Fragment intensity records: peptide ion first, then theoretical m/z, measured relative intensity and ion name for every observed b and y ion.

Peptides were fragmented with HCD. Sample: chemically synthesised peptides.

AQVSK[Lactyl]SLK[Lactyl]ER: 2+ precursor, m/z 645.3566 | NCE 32
(175.12 57) = y1
(200.10 100) = b2
(299.17 20) = b3
(304.16 8) = y2
(386.20 13) = b4
(496.27 2) = y7++
(504.28 15) = y3
(586.32 9) = b5
(617.36 7) = y4
(704.39 34) = y5
(904.51 21) = y6
(991.54 51) = y7
(1090.61 34) = y8

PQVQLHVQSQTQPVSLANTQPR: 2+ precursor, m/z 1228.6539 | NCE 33
(175.12 7) = y1
(226.12 58) = b2
(272.17 34) = y2
(325.19 41) = b3
(400.23 11) = y3
(453.25 53) = b4
(501.28 5) = y4
(566.33 36) = b5
(615.32 19) = y5
(686.36 30) = y6
(703.39 82) = b6
(799.44 11) = y7
(802.46 33) = b7
(886.47 33) = y8
(930.52 24) = b8
(945.99 14) = y17++
(985.54 5) = y9
(1002.53 6) = y18++
(1017.55 5) = b9
(1066.56 5) = y19++
(1082.60 100) = y10
(1145.61 10) = b10
(1210.65 23) = y11
(1246.65 5) = b11
(1311.70 34) = y12
(1374.71 18) = b12
(1439.76 19) = y13
(1526.79 45) = y14
(1570.83 8) = b14
(1654.85 69) = y15
(1753.92 41) = y16
(1890.98 35) = y17

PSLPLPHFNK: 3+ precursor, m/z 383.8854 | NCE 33
(147.11 14) = y1
(185.09 35) = b2
(261.16 18) = y2
(298.18 25) = b3
(321.67 12) = y5++
(395.23 19) = b4
(408.22 53) = y3
(508.31 12) = b5
(545.28 28) = y4
(642.34 100) = y5
(852.47 17) = y7